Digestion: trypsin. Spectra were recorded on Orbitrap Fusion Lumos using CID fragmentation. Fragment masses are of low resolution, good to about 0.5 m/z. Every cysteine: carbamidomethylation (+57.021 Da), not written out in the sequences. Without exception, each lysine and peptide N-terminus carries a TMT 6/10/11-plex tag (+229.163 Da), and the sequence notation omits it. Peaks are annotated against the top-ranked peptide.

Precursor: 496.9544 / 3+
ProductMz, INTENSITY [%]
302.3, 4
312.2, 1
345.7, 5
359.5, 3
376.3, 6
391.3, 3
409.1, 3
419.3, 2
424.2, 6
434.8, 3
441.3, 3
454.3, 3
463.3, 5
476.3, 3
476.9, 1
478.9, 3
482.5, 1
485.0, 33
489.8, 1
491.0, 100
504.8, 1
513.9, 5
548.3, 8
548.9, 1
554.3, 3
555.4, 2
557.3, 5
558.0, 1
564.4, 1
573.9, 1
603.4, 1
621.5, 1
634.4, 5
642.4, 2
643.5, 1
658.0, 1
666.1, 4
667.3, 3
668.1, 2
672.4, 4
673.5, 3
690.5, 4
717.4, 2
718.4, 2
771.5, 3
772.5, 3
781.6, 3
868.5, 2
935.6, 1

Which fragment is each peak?
376.3,y1+
391.3,b4++
434.8,b5++
485.0,y7++
491.0,p-H2O+++
513.9,b7++
548.3,b8-H2O++
634.4,b3+
781.6,b4+

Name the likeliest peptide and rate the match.
YQIFSGTSK
Confidence: confident, 99%

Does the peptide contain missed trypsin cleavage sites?
None present.

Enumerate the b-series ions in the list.
b3, b4, b5 and b7.

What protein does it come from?
N-myc-interactor (NMI, Q13287), residues 246 to 254.

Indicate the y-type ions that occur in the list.
y1 and y7.